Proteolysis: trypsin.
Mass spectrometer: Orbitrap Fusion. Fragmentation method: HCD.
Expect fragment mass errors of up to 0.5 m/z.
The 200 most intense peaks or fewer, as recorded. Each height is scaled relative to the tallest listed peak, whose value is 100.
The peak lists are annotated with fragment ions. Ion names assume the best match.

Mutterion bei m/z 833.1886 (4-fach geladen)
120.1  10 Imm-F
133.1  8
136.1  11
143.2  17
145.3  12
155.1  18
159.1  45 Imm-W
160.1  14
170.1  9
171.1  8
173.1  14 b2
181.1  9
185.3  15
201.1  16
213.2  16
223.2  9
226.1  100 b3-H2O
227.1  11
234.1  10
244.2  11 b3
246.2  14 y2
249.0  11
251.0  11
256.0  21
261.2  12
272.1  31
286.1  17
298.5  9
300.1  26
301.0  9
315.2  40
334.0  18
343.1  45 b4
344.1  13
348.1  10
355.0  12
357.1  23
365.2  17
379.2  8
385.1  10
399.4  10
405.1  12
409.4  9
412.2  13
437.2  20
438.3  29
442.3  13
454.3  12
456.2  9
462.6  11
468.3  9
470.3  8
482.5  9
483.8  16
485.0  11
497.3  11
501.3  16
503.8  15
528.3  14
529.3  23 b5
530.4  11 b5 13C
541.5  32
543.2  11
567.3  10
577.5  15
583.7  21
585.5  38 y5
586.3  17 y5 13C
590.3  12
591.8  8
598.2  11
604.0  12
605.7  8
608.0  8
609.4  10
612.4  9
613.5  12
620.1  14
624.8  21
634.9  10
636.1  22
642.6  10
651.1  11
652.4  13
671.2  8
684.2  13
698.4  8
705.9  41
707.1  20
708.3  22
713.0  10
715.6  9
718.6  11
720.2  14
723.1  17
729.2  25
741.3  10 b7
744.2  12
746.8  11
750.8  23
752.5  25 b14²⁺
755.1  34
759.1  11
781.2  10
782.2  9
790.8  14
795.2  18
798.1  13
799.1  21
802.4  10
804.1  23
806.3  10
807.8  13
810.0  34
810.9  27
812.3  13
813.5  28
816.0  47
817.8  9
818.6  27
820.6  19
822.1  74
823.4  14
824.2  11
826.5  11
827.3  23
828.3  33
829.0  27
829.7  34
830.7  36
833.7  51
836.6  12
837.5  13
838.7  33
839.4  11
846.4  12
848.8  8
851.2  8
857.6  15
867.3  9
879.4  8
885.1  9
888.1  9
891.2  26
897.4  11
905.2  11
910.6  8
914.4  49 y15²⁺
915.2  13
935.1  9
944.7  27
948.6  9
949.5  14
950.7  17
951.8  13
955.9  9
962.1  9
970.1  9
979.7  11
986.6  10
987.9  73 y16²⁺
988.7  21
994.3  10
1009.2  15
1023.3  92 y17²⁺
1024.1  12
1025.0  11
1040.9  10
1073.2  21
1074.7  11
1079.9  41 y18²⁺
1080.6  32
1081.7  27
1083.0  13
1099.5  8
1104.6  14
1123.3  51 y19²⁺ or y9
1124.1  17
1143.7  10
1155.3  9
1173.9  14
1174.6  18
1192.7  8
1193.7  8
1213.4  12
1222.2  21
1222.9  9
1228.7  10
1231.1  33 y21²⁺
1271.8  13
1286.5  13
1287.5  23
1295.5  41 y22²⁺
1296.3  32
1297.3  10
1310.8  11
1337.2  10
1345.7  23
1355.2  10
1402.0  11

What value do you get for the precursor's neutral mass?
That works out to 3328.725 Da: (m/z − 1.00728) × 4.

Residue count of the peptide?
A total of 29 residues.

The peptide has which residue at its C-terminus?
K (lysine).

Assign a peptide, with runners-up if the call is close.
ATAVWLVENTSLAFEQIADFC[+57.0215]KLHPLEVK (prob. 99%)

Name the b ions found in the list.
b2, b3, b4, b5, b7 and b14.

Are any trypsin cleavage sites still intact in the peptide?
Missed after K22; count 1.